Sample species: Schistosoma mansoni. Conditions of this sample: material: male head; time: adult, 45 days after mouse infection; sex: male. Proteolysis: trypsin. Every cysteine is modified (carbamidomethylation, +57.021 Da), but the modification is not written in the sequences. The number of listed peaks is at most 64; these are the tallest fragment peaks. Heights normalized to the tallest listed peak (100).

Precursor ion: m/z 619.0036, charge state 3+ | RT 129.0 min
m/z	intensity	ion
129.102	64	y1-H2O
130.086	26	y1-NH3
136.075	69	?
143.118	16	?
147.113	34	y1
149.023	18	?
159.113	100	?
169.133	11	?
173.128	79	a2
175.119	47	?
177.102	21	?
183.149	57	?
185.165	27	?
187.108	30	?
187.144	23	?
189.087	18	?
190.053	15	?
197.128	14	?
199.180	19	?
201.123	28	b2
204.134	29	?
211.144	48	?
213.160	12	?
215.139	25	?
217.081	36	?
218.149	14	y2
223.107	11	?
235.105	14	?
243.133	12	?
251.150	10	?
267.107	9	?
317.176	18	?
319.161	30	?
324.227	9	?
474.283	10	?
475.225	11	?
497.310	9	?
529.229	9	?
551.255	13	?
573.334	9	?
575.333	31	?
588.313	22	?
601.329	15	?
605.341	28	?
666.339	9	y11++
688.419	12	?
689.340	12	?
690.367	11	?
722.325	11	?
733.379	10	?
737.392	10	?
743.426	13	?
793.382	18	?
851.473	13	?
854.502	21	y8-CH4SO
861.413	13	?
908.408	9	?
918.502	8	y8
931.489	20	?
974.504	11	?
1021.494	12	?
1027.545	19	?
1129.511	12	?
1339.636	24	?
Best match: TVPLIFEHPM(+15.99)ELTLAK, 90%
Modifications: oxidation on M10
Molecular formula: C86H139N19O24S
Calculated mass: 1853.9961 Da
Error: -3.8 ppm
Share of listed intensity explained: 20%
Backbone bonds with an ion: 5 of 15
Organism: Schistosoma mansoni
Neutral mass: 1853.989 Da
Order not fixed by the main ion series: T1-V2, P3-I5, F6-H8, P9-L14